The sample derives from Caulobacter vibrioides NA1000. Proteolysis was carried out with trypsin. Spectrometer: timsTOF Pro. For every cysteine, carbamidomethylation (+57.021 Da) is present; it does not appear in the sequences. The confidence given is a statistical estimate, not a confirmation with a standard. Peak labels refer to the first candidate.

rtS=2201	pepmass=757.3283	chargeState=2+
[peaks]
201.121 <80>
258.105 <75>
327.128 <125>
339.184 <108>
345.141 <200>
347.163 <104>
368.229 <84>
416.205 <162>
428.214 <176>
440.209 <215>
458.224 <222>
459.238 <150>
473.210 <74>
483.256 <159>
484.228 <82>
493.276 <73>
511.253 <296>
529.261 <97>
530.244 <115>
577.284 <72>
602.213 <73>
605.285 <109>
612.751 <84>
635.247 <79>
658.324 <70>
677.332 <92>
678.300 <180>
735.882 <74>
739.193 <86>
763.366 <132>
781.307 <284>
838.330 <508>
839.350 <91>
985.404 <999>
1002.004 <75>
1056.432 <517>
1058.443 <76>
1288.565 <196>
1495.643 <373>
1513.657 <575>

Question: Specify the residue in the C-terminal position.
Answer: Arginine (R).

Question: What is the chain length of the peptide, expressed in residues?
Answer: Length: 15 residues.

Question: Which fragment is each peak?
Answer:
347.163: y3
781.307: y7
838.330: y8
985.404: y9
1056.432: y10
678.300: y13²⁺
345.141: b4
458.224: b5
529.261: b6
327.128: b4-H2O
440.209: b5-H2O
511.253: b6-H2O
658.324: b7-H2O
1513.657: parent

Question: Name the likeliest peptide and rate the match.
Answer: TGADLAFGFDGDGDR
Reliability: 99%
Alternatives: none

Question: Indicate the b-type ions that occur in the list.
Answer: b4, b5 and b6.

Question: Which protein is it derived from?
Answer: Phosphomannomutase/phosphoglucomutase (CCNA_02347, A0A0H3CAF5), residues 250 to 264.

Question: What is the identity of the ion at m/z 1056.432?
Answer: m/z 1056.432, ion y10, the last 10 residues (AFGFDGDGDR), charge 1+.